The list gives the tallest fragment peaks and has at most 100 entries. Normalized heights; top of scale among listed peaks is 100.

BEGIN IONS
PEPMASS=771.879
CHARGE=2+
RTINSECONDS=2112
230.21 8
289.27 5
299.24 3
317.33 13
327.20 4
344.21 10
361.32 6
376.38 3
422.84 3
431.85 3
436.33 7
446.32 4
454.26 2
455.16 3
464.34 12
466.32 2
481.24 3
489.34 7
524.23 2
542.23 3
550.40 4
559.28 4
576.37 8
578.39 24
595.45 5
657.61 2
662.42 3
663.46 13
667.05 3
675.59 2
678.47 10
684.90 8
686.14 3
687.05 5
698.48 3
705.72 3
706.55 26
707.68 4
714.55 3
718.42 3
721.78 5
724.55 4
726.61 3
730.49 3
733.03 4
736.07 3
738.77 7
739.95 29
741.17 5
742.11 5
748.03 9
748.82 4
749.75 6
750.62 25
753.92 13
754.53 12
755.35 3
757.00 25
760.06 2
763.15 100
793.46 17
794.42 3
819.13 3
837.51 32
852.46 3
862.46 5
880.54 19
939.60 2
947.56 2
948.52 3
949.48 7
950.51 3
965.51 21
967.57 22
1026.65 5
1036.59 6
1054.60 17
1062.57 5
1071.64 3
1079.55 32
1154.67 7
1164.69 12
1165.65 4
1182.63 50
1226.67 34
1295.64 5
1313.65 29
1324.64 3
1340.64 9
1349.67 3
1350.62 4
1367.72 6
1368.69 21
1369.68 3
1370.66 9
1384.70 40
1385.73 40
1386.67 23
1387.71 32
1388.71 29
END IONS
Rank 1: [+229.1629]-SFNQSSSSQWR, confident, 99%
Molecular formula: C63[13C]4H100N19[15N]O22 | Intensity explained: 56% | Protein match: RNA-binding protein 7 (RBM7, Q9Y580) | Position in protein: 180-190 | Species: Homo sapiens | Stretches of unproven order: none
Annotated peaks: precursor-H2O++ = 763.15 | b9 = 1182.63 | y10 = 1226.67 | y7 = 837.51 | y9 = 1079.55 | b4 = 706.55 | y6 = 750.62 | b3 = 578.39 | b7 = 967.57 | y8 = 965.51 | b10 = 1368.69 | b6 = 880.54 | b5 = 793.46 | b8 = 1054.60 | y5 = 663.46 | b1 = 317.33 | b2 = 464.34 | b9-H2O = 1164.69 | y2-NH3 = 344.21 | a4 = 678.47 | y4 = 576.37 | b7-H2O = 949.48 | a2 = 436.33 | y3 = 489.34 | a9 = 1154.67 | b8-H2O = 1036.59 | y2 = 361.32 | y9-NH3 = 1062.57 | a8 = 1026.65 | a1 = 289.27 | b6-H2O = 862.46 | a3 = 550.40 | b2-H2O = 446.32 | b4 isotope = 707.68 | y8-NH3 = 948.52 | b10 isotope = 1369.68 | b5 isotope = 794.42 | a7 = 939.60 | y8-H2O = 947.56

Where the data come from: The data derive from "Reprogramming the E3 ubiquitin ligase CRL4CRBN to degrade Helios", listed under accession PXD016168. This sample is of Homo sapiens origin. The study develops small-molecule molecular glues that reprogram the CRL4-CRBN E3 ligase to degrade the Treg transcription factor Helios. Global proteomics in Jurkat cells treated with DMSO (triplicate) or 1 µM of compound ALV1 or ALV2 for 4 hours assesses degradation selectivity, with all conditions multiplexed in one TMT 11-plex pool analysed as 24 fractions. The sample: run type: fraction series; strain: Jurkat; material: cells; health: T-cell acute lymphoblastic leukemia cell line; time: 4 hours; tmt channels: vehicle (DMSO) x3, ALV1 1 µM, ALV2 1 µM; fraction: 17. Digestion enzyme: trypsin. MS2 spectra: CID, acquired on Orbitrap Fusion Lumos. Fragment m/z values are accurate only to about 0.5.